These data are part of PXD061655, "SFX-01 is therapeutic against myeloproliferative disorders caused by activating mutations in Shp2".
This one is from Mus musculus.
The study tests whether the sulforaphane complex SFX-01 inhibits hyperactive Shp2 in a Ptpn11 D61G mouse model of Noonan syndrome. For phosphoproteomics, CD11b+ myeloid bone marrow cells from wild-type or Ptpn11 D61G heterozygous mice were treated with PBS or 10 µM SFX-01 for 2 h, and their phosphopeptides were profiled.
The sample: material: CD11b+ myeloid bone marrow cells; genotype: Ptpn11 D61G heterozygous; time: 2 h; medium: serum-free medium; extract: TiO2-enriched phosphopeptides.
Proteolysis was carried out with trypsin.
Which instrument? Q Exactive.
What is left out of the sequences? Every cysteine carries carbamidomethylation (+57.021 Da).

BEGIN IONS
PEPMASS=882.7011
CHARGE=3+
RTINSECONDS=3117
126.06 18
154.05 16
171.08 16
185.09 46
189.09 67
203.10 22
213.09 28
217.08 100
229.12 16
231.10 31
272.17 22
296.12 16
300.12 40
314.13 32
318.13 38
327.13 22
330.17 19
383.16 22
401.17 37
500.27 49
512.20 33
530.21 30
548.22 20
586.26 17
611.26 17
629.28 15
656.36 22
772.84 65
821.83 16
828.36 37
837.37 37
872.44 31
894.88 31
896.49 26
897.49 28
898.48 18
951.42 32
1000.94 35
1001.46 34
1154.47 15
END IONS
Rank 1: SETTEVLDEPFEDS(+79.97)DSERPMPR
ID confidence: fairly high
Lower-ranked matches: SETTEVLDEPFEDSDS(+79.97)ERPMPR [very low]
Same sequence; the site is what is uncertain.
Calculated mass: 2645.0840 Da
Intensity explained: 70%
Cleavages seen: 9 of 21
From protein: Histone acetyltransferase KAT6A (Kat6a, Q8BZ21)
Location: 1039-1060
Protein's organism: Mus musculus
Residues whose order the peaks leave open: S1-E2, T4-E5, V6-E9, P10-D13, S14-D15, S16-E17, P19-M20, P21-R22
Peaks accounted for for the leading candidate: y2 = 272.17; y4 = 500.27; y5 = 656.36; y7 = 872.44; y9 = 1154.47; y13²⁺ = 821.83; b2 = 217.08; b3 = 318.13; b5 = 548.22; y10-H3PO4²⁺ = 586.26; y13-H3PO4²⁺ = 772.84; y14-H3PO4²⁺ = 837.37; y15-H3PO4²⁺ = 894.88; y16-H3PO4²⁺ = 951.42; b3-H2O = 300.12; b4-H2O = 401.17; b5-H2O = 530.21; b6-H2O = 629.28; a2 = 189.09; internal TT-H2O = 185.09; internal TT = 203.10; internal ET-H2O = 213.09; internal EV = 229.12; internal ET = 231.10; internal TEV = 330.17